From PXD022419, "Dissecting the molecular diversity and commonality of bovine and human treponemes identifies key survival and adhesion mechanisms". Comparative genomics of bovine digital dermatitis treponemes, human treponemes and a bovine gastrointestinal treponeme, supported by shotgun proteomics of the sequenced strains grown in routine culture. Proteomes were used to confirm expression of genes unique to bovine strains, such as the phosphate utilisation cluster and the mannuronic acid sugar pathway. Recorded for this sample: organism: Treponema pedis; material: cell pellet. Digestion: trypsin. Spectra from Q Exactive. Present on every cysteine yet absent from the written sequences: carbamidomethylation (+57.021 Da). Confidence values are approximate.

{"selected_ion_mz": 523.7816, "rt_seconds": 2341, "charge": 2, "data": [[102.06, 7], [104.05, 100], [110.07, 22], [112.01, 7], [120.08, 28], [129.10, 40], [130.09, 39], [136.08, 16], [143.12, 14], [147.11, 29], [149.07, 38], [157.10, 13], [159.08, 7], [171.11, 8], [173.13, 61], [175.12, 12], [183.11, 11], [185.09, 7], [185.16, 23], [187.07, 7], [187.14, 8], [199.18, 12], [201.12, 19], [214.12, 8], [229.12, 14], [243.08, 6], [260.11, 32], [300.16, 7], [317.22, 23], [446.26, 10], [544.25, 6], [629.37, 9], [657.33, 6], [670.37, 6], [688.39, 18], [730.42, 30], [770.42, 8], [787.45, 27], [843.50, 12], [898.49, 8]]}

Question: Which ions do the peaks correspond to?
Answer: 147.11 = y1+; 317.22 = y3+; 446.26 = y4+; 688.39 = y6+; 787.45 = y7+; 260.11 = b2+; 129.10 = y1-H2O+; 130.09 = y1-NH3+; 670.37 = y6-H2O+; 898.49 = y8-NH3+; 243.08 = b2-NH3+; 143.12 = internal GI-CO; 159.08 = internal EG-CO; 171.11 = internal GI; 187.07 = internal EG; 201.12 = internal VE-CO; 229.12 = internal VE; 300.16 = internal IEG; 102.06 = imm(E); 104.05 = imm(M)

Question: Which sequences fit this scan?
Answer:
1. MQVEIEGIK [99%]

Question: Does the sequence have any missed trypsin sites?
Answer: No.

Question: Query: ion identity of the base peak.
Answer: m/z: 104.05 | Ion: imm(M) | Description: the immonium ion of methionine

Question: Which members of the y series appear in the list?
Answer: y1, y3, y4, y6 and y7.